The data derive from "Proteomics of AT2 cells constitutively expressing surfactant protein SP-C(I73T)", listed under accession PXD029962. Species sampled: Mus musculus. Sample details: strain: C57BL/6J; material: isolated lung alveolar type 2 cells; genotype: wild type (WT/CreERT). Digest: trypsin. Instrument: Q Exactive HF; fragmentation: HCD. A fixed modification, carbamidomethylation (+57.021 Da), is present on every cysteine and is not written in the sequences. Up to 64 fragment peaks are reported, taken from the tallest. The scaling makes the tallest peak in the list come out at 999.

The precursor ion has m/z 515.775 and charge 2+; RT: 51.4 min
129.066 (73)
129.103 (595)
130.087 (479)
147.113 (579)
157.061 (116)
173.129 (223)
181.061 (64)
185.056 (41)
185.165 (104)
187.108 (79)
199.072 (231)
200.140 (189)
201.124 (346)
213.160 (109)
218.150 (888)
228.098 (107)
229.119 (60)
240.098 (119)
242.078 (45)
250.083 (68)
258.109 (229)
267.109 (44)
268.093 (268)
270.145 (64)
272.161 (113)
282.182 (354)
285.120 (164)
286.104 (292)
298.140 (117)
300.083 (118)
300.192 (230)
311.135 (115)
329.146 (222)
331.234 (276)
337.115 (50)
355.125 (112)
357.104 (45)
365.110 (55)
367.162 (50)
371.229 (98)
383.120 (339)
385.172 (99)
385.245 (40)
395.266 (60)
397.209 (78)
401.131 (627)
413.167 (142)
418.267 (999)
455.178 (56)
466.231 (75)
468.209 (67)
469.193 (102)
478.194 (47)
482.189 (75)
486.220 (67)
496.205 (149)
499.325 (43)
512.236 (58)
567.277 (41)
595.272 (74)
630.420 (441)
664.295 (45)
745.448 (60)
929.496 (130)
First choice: TN[Ammonia-loss]SDLVSLAK, 0.75
Observed mass: 1029.535 Da
Peak assignments:
129.066 (73) ?
129.103 (595) y1-H2O
130.087 (479) y1-NH3
147.113 (579) y1
157.061 (116) int(N[Ammonia-loss]S-CO)
173.129 (223) ?
181.061 (64) b2-H2O
185.056 (41) int(N[Ammonia-loss]S)
185.165 (104) int(LV-CO)
187.108 (79) int(VS)
199.072 (231) b2
200.140 (189) y2-H2O
201.124 (346) y2-NH3
213.160 (109) int(LV)
218.150 (888) y2
228.098 (107) ?
229.119 (60) int(DL)
240.098 (119) ?
242.078 (45) ?
250.083 (68) ?
258.109 (229) a3
267.109 (44) ?
268.093 (268) b3-H2O
270.145 (64) ?
272.161 (113) int(SLA)
282.182 (354) int(LVS-H2O)
285.120 (164) ?
286.104 (292) b3
298.140 (117) ?
300.083 (118) int(N[Ammonia-loss]SD)
300.192 (230) int(LVS)
311.135 (115) ?
329.146 (222) ?
331.234 (276) y3
337.115 (50) ?
355.125 (112) ?
357.104 (45) ?
365.110 (55) ?
367.162 (50) ?
371.229 (98) int(VSLA)
383.120 (339) b4-H2O
385.172 (99) ?
385.245 (40) ?
395.266 (60) ?
397.209 (78) ?
401.131 (627) b4
413.167 (142) int(N[Ammonia-loss]SDL)
418.267 (999) y4
455.178 (56) ?
466.231 (75) ?
468.209 (67) ?
469.193 (102) ?
478.194 (47) ?
482.189 (75) ?
486.220 (67) ?
496.205 (149) b5-H2O
499.325 (43) y5-H2O
512.236 (58) ?
567.277 (41) ?
595.272 (74) b6-H2O
630.420 (441) y6
664.295 (45) ?
745.448 (60) y7
929.496 (130) y9